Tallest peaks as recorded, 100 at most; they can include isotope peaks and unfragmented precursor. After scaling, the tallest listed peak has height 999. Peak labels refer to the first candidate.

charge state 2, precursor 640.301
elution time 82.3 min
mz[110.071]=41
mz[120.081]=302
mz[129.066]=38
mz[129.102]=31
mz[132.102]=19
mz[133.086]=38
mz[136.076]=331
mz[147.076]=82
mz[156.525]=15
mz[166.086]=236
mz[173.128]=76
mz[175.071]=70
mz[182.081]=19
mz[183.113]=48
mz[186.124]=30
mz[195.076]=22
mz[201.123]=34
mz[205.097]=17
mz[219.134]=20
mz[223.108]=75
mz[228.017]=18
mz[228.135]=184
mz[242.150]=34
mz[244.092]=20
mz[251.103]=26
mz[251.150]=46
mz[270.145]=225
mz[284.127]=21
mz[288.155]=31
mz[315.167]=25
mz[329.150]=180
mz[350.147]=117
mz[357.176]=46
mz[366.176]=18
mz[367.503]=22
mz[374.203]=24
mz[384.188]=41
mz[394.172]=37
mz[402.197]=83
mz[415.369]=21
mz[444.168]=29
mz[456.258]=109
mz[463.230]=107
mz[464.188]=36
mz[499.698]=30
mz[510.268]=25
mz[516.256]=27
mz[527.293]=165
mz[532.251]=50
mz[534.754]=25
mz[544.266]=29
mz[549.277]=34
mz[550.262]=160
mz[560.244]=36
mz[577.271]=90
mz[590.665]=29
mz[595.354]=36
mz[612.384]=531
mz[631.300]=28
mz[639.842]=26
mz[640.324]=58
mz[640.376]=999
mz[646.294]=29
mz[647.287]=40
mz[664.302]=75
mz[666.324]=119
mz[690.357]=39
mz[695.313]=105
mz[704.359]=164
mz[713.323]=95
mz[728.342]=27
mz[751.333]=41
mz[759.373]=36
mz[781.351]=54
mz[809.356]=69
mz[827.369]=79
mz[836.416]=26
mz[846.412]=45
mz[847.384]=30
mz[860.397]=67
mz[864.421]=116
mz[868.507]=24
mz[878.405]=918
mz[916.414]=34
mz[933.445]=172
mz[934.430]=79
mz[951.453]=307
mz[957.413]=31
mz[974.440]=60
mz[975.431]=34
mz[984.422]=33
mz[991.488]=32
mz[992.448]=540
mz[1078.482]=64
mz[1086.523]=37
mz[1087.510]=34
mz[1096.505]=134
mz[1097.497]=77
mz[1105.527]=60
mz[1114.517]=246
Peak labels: y1 (166.086); y2 (329.150); y5 (666.324); y6 (781.351); y7 (878.405); y8 (992.448); y9 (1105.527); b2 (175.071); b3 (288.155); b4 (402.197); b7 (751.333); b8 (864.421); b9 (951.453); b10 (1114.517); y7-H2O (860.397); y8-H2O (974.440); y9-H2O^2 (544.266); b3-H2O (270.145); b4-H2O (384.188); b8-H2O (846.412); b9-H2O (933.445); b9-NH3 (934.430); b10-H2O (1096.505); a2 (147.076); a4 (374.203); a10 (1086.523); prec-H2O^2 (631.300); int(SI-CO) (173.128); int(SI-H2O) (183.113); int(SI) (201.123); int(SY-CO) (223.108); int(IN) (228.135); int(SY) (251.103); int(HL) (251.150); int(SIN) (315.167); int(PDH) (350.147); int(DHL) (366.176); int(PDHL) (463.230); int(NPDH) (464.188); int(PDHLS) (550.262); int(PDHLSY) (713.323); immonium H (110.071); immonium F (120.081); immonium Y (136.076)
Shortlist:
1. SSINPDHLSYF - confident, 99%
Modified residues: none
Bonds covered: 9 of 10
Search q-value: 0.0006
Source protein: E3 ubiquitin-protein ligase SMURF1 (SMURF1, Q9HCE7)
Residues: 479-489
Precursor neutral mass: 1278.587 Da
Residues whose order the peaks leave open: none

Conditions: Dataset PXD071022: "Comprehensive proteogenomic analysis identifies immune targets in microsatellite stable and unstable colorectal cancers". The sample derives from Homo sapiens. Recorded for this sample: material: primary tumor tissue (colon); clinical group: colorectal adenocarcinoma; extract: HLA class I peptides (W6/32 immunoprecipitation). Digestion protocol: none (no protease). The mass spectrometer was Orbitrap Ascend.